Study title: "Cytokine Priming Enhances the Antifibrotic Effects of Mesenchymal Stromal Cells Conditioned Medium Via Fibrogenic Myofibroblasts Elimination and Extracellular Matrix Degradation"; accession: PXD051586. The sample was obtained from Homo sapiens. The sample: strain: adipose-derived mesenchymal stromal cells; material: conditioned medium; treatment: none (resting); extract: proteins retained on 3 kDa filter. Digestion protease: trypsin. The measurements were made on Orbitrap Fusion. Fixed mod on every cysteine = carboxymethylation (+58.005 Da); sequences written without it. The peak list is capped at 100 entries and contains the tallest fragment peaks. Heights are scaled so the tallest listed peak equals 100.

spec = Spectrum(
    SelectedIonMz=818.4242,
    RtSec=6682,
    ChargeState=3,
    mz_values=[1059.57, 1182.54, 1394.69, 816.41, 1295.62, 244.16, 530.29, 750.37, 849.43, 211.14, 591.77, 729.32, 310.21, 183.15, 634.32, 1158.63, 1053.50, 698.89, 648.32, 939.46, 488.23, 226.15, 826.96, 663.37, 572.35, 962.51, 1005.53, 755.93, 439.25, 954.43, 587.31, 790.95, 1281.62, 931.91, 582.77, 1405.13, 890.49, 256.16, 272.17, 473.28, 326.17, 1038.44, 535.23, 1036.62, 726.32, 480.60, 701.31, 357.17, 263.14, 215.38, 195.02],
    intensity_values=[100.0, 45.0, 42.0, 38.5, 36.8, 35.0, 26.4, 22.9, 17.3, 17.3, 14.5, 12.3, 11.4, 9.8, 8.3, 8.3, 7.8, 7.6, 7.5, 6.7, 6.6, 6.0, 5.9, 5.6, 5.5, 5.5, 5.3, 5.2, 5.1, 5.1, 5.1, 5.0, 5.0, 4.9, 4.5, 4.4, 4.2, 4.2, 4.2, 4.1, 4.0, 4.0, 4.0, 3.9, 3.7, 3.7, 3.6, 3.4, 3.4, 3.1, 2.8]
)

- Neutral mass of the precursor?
  In daltons, 2452.251, from (m/z − 1.00728) × 3.

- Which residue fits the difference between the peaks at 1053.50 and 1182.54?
  The separation is 129.04, consistent with glutamate (E) at residue mass 129.04.

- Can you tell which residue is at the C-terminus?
  That is lysine (K).

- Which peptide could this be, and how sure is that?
  LDESFHPLNELVPLVYVEDPK
How sure: secure

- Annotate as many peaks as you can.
  183.15 int(PL-CO)
211.14 int(PL)
226.15 y_2-H2O
244.16 y_2
263.14 int(VY)
310.21 int(LVP)
357.17 int(LNE)
439.25 int(ELVP)
488.23 y_4
530.29 y_9++
582.77 b_10-H2O++
591.77 b_10++
648.32 b_11++
729.32 b_6
750.37 y_6
849.43 y_7
939.46 b_8
962.51 y_8
1053.50 b_9
1059.57 y_9
1158.63 y_10
1182.54 b_10
1295.62 b_11
1394.69 b_12